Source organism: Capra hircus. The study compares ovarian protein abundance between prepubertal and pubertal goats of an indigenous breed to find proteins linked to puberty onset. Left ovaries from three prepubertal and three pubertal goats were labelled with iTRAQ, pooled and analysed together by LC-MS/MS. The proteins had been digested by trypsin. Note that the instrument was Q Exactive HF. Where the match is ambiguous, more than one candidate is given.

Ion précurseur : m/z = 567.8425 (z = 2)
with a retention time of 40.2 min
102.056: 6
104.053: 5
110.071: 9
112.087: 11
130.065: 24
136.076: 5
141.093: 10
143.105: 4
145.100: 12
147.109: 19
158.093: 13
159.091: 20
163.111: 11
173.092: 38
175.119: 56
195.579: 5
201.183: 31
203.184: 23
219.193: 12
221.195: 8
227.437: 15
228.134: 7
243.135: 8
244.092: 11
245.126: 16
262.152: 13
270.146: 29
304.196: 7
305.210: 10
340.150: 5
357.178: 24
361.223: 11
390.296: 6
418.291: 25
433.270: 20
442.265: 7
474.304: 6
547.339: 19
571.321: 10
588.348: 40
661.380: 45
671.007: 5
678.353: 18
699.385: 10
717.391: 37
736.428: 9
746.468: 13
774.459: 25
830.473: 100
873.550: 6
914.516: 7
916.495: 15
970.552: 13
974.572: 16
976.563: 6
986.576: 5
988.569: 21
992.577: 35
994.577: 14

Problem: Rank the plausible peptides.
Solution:
1) (itraq8)-LENLVSR (near certain, 99%)

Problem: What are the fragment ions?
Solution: 102.056 (imm E), 112.087 (imm R-NH3), 158.093 (y1-NH3), 175.119 (y1), 245.126 (y2-NH3), 262.152 (y2), 357.178 (int. ENL), 361.223 (y3), 390.296 (a1), 418.291 (b1), 474.304 (y4), 547.339 (b2), 571.321 (y5-NH3), 588.348 (y5), 661.380 (b3), 699.385 (y6-H2O), 717.391 (y6), 746.468 (a4), 774.459 (b4), 873.550 (b5)

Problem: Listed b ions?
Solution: b1, b2, b3, b4 and b5.

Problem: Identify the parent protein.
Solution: Coiled-coil domain containing 82 (CCDC82, A0A452G1C3), residues 364 to 370; the same sequence is also encoded elsewhere (other genes: 4).

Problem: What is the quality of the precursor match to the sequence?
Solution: That is an error of -0.6 ppm, since the calculated m/z is 567.8428.